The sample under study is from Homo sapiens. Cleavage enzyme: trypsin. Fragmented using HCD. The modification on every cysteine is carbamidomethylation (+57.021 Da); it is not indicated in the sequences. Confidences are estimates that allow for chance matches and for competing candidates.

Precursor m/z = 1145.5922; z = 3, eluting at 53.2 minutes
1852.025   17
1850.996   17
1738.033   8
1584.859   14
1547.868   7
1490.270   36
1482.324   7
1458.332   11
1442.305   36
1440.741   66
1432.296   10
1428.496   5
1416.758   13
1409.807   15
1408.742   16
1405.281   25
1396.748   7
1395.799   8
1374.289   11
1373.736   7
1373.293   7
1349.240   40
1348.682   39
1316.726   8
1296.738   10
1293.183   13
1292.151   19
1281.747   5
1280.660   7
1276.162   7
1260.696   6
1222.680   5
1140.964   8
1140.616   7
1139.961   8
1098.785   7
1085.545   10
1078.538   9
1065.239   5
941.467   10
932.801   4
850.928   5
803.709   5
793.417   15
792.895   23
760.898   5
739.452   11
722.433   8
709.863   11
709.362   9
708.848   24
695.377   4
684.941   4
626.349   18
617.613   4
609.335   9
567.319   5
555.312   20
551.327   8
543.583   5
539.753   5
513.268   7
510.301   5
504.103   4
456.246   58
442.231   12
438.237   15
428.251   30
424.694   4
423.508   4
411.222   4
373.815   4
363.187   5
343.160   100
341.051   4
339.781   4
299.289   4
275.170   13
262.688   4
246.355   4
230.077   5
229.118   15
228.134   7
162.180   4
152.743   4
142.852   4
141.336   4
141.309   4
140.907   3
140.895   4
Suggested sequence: LDNLVAILDINRLGQSDPAPLQHQM(ox)DIYQK
Probability correct: 90%
Alternative assignments: none close
Monoisotopic mass: 3433.7664 Da | Error: -3.4 ppm | Bond coverage: 13 of 29 | Precursor neutral mass: 3433.755 Da | Residues whose order the peaks leave open: L1-D2, D9-D17, P18-A19, P20-Q22, H23-D26, Q29-K30
Labelled peaks:
| m/z | ion |
|---|---|
| 343.160 | b3 |
| 1440.741 | y25(2+) |
| 456.246 | b4 |
| 1348.682 | y23(2+) |
| 1490.270 | y26(2+) |
| 428.251 | a4 |
| 708.848 | y11(2+) |
| 792.895 | y13(2+) |
| 555.312 | b5 |
| 1292.151 | y22(2+) |
| 626.349 | b6 |
| 1850.996 | b17 |
| 1408.742 | y25-CH4SO(2+) |
| 438.237 | y3 |
| 229.118 | b2 |
| 275.170 | y2 |
| 442.231 | internal-DNLV |
| 551.327 | y4 |
| 228.134 | internal-NL |
| 230.077 | internal-DN |
| 539.753 | y8(2+) |
| 760.898 | y13-CH4SO(2+) |